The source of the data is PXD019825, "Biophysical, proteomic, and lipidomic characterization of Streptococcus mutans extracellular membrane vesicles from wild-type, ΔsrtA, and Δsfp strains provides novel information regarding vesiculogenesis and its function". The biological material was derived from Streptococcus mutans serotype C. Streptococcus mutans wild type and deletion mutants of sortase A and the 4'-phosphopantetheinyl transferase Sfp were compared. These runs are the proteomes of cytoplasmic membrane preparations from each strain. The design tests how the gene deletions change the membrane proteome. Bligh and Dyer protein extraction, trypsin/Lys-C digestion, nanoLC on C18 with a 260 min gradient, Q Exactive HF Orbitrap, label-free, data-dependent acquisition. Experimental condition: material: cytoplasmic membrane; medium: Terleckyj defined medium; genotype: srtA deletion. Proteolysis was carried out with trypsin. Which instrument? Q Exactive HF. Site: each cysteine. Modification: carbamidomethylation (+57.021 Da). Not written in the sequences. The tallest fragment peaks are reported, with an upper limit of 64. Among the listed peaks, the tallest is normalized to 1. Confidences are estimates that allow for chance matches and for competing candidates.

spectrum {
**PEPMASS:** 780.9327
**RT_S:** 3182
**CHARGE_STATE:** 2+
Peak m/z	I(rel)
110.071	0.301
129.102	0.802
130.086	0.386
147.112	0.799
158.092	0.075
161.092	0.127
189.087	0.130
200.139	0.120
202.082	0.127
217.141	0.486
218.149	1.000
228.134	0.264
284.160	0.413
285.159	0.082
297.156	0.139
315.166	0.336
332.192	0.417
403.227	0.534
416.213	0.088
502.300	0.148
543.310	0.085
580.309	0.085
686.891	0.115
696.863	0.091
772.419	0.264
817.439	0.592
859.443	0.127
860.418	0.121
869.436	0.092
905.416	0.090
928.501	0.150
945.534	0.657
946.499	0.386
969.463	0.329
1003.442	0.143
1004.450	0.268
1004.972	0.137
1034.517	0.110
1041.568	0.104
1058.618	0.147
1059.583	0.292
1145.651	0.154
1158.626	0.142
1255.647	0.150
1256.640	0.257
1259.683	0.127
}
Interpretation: STLNSLKDSIVANAK, probability 99%
Mods: none
Calculated monoisotopic mass: 1559.8519 Da
Mass error: -0.7 ppm
Intensity explained: 68%
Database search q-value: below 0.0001
Stretches of unproven order: S1-T2, S9-I10
Interpreted peaks:
147.112 y(1)
218.149 y(2)
332.192 y(3)
403.227 y(4)
502.300 y(5)
817.439 y(8)
945.534 y(9)
1058.618 y(10)
1145.651 y(11)
1259.683 y(12)
686.891 y(13)^2
189.087 b(2)
416.213 b(4)
859.443 b(8)
1158.626 b(11)
129.102 y(1)-18
130.086 y(1)-17
200.139 y(2)-18
315.166 y(3)-17
928.501 y(9)-17
284.160 b(3)-18
161.092 a(2)
772.419 p-17^2
202.082 int(NS)
228.134 int(LN)